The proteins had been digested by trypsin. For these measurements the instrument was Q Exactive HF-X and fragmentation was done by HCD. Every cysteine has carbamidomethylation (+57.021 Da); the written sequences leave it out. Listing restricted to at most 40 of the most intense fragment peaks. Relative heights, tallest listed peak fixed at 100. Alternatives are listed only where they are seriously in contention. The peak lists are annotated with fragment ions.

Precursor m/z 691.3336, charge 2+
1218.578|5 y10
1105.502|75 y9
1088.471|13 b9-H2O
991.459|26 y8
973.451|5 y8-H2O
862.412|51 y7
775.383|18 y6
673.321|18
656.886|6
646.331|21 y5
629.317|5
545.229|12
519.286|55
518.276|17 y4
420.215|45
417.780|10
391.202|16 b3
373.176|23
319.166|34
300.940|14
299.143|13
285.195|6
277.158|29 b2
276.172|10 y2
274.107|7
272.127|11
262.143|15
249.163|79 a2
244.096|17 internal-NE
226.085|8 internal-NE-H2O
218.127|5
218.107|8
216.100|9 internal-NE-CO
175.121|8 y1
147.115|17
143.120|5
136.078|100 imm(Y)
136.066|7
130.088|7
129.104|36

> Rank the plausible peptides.
YLNESEQNQTR
ID confidence: high

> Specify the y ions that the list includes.
y1, y2, y4, y5, y6, y7, y8, y9 and y10.

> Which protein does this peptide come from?
Bacterial mobilisation protein (MobC) (BN424_pb0004, A0A1Z5AXF1, Carnobacterium maltaromaticum), residues 85 to 95.

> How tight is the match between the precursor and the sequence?
We calculate m/z 691.3208, so the error is +18.6 ppm.